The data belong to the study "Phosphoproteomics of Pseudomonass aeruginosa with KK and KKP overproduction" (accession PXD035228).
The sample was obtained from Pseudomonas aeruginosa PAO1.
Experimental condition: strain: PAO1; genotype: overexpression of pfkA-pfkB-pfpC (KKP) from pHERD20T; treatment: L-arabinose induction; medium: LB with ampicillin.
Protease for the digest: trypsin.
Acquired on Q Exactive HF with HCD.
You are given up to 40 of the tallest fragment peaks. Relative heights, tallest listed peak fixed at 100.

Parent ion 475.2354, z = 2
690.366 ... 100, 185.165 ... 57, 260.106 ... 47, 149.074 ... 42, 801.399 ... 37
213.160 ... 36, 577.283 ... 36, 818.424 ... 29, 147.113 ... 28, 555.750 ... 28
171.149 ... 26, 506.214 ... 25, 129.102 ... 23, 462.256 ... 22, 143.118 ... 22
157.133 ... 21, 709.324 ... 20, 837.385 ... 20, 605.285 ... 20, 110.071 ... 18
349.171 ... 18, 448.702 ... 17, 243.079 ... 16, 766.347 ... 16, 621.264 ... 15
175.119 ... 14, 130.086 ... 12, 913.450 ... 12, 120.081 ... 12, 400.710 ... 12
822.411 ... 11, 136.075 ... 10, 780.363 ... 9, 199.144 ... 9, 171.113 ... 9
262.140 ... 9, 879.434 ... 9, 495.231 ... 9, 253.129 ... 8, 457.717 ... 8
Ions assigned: y1 147.113 | y2 262.140 | y3 349.171 | y4 462.256 | y5 577.283 | y6 690.366 | y7 818.424 | b2 260.106 | y1-H2O 129.102 | y1-NH3 130.086 | y7-NH3 801.399 | y7-H2O++ 400.710 | b2-NH3 243.079
Peptide call: MQIDLSDK (0.99)
PTMs: none | Calculated mass: 948.4586 Da | Precursor mass error: -2.5 ppm | Explained intensity: 44% | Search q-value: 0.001 | Protein: Probable short-chain dehydrogenase (PA1344, Q9I400) | Location: 1-8 | Stretches of unproven order: none